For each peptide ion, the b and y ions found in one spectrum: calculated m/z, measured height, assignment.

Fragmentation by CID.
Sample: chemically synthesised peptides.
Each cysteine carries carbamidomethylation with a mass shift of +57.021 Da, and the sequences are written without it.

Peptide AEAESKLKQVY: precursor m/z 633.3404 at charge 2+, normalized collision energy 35
182.081 4 y_1
201.087 31 b_2
272.124 15 b_3
281.150 16 y_2
308.650 1 b_6(2+)
325.697 1 y_5(2+)
365.193 1 b_7(2+)
389.745 1 y_6(2+)
401.167 14 b_4
409.208 7 y_3
429.240 7 b_8(2+)
488.199 8 b_5
493.269 25 b_9(2+)
537.303 21 y_4
542.803 100 b_10(2+)
597.822 19 y_10(2+)
616.294 14 b_6
650.387 18 y_5
729.378 31 b_7
778.482 13 y_6
857.473 39 b_8
865.514 38 y_7
985.531 25 b_9
994.557 12 y_8
1065.594 17 y_9
1084.600 4 b_10
1194.636 1 y_10

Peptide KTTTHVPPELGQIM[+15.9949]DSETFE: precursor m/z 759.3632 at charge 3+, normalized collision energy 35
216.626 1 b_4(2+)
230.150 1 b_2
285.156 1 b_5(2+)
295.129 12 y_2
331.198 1 b_3
383.216 3 b_7(2+)
396.177 4 y_3
432.245 1 b_4
496.264 7 b_9(2+)
525.219 3 y_4
552.806 14 b_10(2+)
569.304 4 b_5
581.317 4 b_11(2+)
612.251 21 y_5
645.346 17 b_12(2+)
668.373 12 b_6
701.888 14 b_13(2+)
727.278 19 y_6
765.425 1 b_7
775.406 12 b_14(2+)
832.919 6 b_15(2+)
862.478 2 b_8
874.313 6 y_7
876.435 6 b_16(2+)
922.922 2 y_16(2+)
940.957 36 b_17(2+)
973.446 4 y_17(2+)
987.398 5 y_8
991.480 81 b_18(2+)
991.521 81 b_9
1023.970 3 y_18(2+)
1065.015 100 b_19(2+)
1074.494 6 y_19(2+)
1104.605 1 b_10
1115.456 1 y_9
1161.626 1 b_11
1172.478 4 y_10
1285.562 1 y_11
1289.685 1 b_12
1414.604 1 y_12
1511.657 1 y_13
1608.710 1 y_14

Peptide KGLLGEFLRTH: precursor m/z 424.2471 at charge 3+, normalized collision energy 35
150.108 1 b_3(2+)
156.077 18 y_1
186.124 2 b_2
206.650 1 b_4(2+)
257.124 8 y_2
299.208 3 b_3
299.682 3 b_6(2+)
337.193 2 y_5(2+)
401.714 4 y_6(2+)
413.226 59 y_3
429.758 1 b_8(2+)
469.313 8 b_5
507.808 9 b_9(2+)
526.310 53 y_4
543.309 12 y_9(2+)
558.332 18 b_10(2+)
571.819 100 y_10(2+)
598.356 33 b_6
673.378 36 y_5
745.424 10 b_7
802.421 7 y_6
858.508 1 b_8
859.442 22 y_7
972.526 4 y_8
1014.609 1 b_9
1085.610 1 y_9